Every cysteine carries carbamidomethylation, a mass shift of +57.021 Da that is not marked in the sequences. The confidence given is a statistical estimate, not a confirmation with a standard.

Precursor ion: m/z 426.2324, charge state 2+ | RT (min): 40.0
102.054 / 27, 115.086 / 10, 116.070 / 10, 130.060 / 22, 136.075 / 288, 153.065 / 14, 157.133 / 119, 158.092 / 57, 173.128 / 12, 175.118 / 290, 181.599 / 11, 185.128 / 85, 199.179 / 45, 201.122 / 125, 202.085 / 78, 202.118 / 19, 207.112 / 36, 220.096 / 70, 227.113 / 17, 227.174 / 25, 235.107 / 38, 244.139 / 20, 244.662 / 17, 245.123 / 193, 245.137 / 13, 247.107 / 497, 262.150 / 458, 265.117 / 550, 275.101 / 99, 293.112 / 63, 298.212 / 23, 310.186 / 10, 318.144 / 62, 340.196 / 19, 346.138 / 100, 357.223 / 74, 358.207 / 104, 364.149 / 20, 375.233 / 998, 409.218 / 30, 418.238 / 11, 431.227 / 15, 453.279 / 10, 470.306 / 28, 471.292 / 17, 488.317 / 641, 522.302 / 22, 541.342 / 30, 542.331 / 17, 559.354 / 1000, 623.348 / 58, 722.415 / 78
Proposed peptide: EYALLSR (99%)
Modified residues: none
Elemental formula: C38H62N10O12
Calculated monoisotopic mass: 850.4549 Da
Error: -5.4 ppm
Bonds covered: 6 of 6
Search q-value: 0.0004
Neutral mass: 850.450 Da
Peak labels: [(102.054, "a1"), (136.075, "imm(Y)"), (157.133, "int. AL-CO"), (158.092, "y1-NH3"), (173.128, "int. LS-CO"), (175.118, "y1"), (185.128, "int. AL"), (199.179, "int. LL-CO"), (201.122, "int. LS"), (207.112, "int. YA-CO"), (227.174, "int. LL"), (235.107, "int. YA"), (244.139, "y2-H2O"), (244.662, "y4^2"), (245.123, "y2-NH3"), (262.150, "y2"), (265.117, "a2"), (275.101, "b2-H2O"), (293.112, "b2"), (298.212, "int. ALL"), (346.138, "b3-H2O"), (357.223, "y3-H2O"), (358.207, "y3-NH3"), (364.149, "b3"), (375.233, "y3"), (470.306, "y4-H2O"), (471.292, "y4-NH3"), (488.317, "y4"), (541.342, "y5-H2O"), (542.331, "y5-NH3"), (559.354, "y5"), (722.415, "y6")]

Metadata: Proteins were proteolysed with trypsin. Instrument: Orbitrap Fusion Lumos, HCD.